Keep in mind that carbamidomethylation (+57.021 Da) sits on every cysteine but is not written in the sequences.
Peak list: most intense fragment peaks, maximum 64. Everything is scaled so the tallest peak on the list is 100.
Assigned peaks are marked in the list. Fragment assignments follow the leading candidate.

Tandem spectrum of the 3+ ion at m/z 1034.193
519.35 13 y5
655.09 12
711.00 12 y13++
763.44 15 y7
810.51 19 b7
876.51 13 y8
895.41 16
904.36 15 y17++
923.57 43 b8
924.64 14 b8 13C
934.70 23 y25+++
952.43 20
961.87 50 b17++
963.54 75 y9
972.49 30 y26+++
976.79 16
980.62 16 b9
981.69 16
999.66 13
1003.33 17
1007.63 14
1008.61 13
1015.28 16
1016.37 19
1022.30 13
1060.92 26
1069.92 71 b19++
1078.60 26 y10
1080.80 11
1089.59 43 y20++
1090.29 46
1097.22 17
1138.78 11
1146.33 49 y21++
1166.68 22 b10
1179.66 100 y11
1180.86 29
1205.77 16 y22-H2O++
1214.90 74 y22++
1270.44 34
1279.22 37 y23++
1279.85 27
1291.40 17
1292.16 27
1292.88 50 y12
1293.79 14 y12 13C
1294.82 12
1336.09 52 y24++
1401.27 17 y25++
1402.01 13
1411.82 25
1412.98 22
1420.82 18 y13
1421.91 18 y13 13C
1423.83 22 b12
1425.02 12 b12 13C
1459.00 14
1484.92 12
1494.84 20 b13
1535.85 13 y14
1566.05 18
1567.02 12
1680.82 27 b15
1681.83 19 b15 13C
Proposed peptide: SVLMLEHLGWQEAADKITDSIEDTIASK (0.99)
PTMs: none; Calculated mass: 3099.5434 Da; Bond coverage: 21 of 27; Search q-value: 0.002; Protein match: Isocitrate dehydrogenase [NADP] (icd, P65099); Neutral mass: 3099.557 Da; Termini: one end was not made by the enzyme; Order taken from the database: S1-V2, E22-D23, T24-K28

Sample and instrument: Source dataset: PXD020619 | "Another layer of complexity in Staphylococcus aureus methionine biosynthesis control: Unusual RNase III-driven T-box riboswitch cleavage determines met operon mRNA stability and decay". The sample was prepared from Staphylococcus aureus subsp. aureus str. Newman. Enzymatic digestion was performed using trypsin. Dissociation method: CID. Fragment masses are of low resolution, good to about 0.5 m/z.